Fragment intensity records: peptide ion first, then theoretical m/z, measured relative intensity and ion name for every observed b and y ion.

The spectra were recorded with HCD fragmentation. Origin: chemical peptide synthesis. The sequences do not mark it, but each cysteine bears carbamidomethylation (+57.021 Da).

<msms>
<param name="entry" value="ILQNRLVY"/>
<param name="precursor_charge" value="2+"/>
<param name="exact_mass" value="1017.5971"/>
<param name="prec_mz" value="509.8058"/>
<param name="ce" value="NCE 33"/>
<x>182.081 227.175 281.150 313.193 355.234 369.735 453.264 550.335 625.378 664.378 738.462 792.436 837.531 905.520</x>
<I>18 14 4 12 1 2 1 3 25 25 20 100 11 40</I>
<assignment>"y1" "b2" "y2" "b5++" "b3" "b6++" "y7++" "y4" "b5" "y5" "b6" "y6" "b7" "y7"</assignment>
</msms>

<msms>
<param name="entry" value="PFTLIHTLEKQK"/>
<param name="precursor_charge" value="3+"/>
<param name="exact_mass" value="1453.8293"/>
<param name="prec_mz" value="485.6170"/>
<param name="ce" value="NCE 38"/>
<x>147.113 245.128 275.171 346.176 355.205 373.724 403.266 405.729 442.253 459.260 498.795 532.309 555.338 572.344 605.861 645.393 679.396 709.403 746.441 883.500 996.584 1109.668</x>
<I>85 77 53 89 24 4 49 8 67 63 15 47 11 18 24 59 24 9 100 90 24 8</I>
<assignment>"y1" "b2" "y2" "b3" "b6++" "y6++" "y3" "b7++" "y7++" "b4" "y8++" "y4" "y9++" "b5" "y10++" "y5" "y11++" "b6" "y6" "y7" "y8" "y9"</assignment>
</msms>

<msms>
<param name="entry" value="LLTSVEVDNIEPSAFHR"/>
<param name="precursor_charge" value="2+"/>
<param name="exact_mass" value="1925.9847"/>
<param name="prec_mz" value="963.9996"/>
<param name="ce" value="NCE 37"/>
<x>175.119 227.175 312.178 328.223 459.246 514.324 530.283 617.315 643.366 714.368 843.411 956.495 1070.538 1185.565 1284.633 1413.676 1512.744 1599.776 1700.824</x>
<I>36 42 8 10 10 2 16 5 3 100 37 16 40 41 28 33 7 5 4</I>
<assignment>"y1" "b2" "y2" "b3" "y3" "b5" "y4" "y5" "b6" "y6" "y7" "y8" "y9" "y10" "y11" "y12" "y13" "y14" "y15"</assignment>
</msms>

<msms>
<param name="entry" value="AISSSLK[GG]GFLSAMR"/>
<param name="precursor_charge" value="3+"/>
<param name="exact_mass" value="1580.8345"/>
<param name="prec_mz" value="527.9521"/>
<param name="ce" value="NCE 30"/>
<x>175.119 185.128 232.618 272.160 289.160 306.159 377.197 446.225 464.229 503.272 512.274 559.309 559.814 568.816 577.313 603.330 612.332 655.848 699.364 724.381 755.906 781.403 801.446 858.468 1005.536 1023.540 1118.620 1136.625 1223.656</x>
<I>10 38 1 6 2 8 16 3 73 2 31 18 7 20 43 4 16 7 48 16 2 100 1 2 4 26 2 4 3</I>
<assignment>"y1" "b2" "y4++" "b3" "y5++" "y2" "y3" "b5" "y4" "b9++" "y8++" "b6" "b10++" "y9++" "y5" "b11++" "y10++" "y11++" "y12++" "y6" "y13++" "y7" "b7" "b8" "b9" "y8" "b10" "y9" "y10"</assignment>
</msms>

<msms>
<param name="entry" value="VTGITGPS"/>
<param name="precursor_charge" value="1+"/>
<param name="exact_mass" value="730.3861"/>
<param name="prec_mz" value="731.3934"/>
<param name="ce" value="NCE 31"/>
<x>201.123 203.103 258.145 260.124 361.172 371.229 472.277 529.298</x>
<I>15 100 25 32 58 9 13 19</I>
<assignment>"b2" "y2" "b3" "y3" "y4" "b4" "b5" "b6"</assignment>
</msms>